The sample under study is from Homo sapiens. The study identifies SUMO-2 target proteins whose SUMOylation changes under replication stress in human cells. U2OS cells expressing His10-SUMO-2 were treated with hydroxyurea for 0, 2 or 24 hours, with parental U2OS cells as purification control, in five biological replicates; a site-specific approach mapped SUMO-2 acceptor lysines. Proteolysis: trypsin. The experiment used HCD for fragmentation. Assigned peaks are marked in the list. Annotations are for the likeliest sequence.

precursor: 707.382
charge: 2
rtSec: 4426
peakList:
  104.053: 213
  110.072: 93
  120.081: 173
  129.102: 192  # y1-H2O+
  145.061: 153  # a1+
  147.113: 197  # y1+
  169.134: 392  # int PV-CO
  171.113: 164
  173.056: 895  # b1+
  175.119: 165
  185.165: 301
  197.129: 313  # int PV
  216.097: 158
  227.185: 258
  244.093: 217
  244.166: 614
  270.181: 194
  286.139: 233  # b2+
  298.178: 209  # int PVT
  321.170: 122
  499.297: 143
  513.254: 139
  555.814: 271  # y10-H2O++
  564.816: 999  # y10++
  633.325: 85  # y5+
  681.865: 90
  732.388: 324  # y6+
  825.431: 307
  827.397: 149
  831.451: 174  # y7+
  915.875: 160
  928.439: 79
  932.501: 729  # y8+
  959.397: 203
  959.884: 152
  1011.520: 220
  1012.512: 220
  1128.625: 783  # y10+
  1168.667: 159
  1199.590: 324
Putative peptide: [Carbamyl]-EIPVTVVQETQK (99%)
Molecular formula: C61H104N16O22; Monoisotopic mass: 1412.7511 Da; Matched intensity: 54%; Bond coverage: 7 of 11; From protein: Sentrin-specific protease 1 (SENP1, Q9P0U3); Location: 397-408; Precursor neutral mass: 1412.749 Da; Residues the ladder does not order: P3-V4, Q8-Q11